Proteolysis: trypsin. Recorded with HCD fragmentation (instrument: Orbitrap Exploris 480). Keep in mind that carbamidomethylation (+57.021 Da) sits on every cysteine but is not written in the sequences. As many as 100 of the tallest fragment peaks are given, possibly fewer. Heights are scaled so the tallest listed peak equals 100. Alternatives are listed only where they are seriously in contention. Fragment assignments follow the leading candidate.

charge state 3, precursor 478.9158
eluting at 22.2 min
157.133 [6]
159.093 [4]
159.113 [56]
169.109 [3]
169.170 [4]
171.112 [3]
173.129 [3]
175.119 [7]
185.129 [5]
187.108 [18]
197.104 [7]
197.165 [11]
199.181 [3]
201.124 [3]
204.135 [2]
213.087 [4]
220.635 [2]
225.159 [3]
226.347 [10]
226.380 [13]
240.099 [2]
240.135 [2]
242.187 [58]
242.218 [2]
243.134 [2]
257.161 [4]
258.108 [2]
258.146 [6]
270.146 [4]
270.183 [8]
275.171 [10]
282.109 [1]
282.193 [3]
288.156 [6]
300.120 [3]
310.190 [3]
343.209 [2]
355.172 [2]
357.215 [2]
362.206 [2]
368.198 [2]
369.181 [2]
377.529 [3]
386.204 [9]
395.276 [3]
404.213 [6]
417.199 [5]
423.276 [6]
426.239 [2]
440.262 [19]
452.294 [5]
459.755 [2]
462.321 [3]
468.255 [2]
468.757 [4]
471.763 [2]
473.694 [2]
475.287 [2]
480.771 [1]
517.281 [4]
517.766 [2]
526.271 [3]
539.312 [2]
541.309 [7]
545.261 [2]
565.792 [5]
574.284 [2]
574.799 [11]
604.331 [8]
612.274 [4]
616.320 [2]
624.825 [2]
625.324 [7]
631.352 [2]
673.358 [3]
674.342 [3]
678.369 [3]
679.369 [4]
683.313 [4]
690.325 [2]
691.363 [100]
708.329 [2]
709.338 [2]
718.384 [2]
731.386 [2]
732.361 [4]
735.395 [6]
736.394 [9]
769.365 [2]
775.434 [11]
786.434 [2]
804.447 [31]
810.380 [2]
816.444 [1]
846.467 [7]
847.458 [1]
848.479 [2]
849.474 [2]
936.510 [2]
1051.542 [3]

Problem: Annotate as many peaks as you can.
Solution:
mz,ion
175.119,y1 +R
343.209,y3 +PA
440.262,y4 +P
220.635,y4^2
541.309,y5 +T
678.369,y6 +H
735.395,y7 +G
368.198,y7^2
848.479,y8 +L
468.255,y9^2 +S
624.825,y12^2 +TPD
187.108,b2 +SV
288.156,b3 +T
270.146,b3-18
159.113,a2
240.135,int. SLG-18
258.146,int. SLG
282.109,int. PDS-18
300.120,int. PDS

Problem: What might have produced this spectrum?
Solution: SVTPDSLGHTPPAR, probability 99%

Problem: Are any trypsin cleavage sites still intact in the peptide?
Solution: Count: 0.

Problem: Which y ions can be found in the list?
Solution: y1, y3, y4, y5, y6, y7, y8, y9 and y12.